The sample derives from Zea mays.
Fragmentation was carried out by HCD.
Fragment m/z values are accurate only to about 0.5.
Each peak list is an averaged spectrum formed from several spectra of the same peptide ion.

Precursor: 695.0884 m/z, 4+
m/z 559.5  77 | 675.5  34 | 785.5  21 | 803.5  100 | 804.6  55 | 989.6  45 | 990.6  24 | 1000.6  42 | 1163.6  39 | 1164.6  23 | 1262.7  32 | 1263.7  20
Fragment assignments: 559.5 y5, 803.5 y7, 989.6 y8, 1000.6 b9, 1163.6 b10, 1262.7 b11, 785.5 y7-18, 804.6 y7 M+1, 990.6 y8 M+1, 1164.6 b10 M+1, 1263.7 b11 M+1
Match: ALHEHNVQAYVFTDYWEDIGTIR
Reliability: high, 90%
Other candidates: nothing close
Mods: none
Calculated monoisotopic mass: 2776.3245 Da
Explained intensity: 93%
Cleavages seen: 6 of 22
Protein: Glucose-1-phosphate adenylyltransferase large subunit 2, chloroplastic/amyloplastic (AGP2, P55234)
Stretches of unproven order: A1-A9, F12-Y15, E17-D18, I19-R23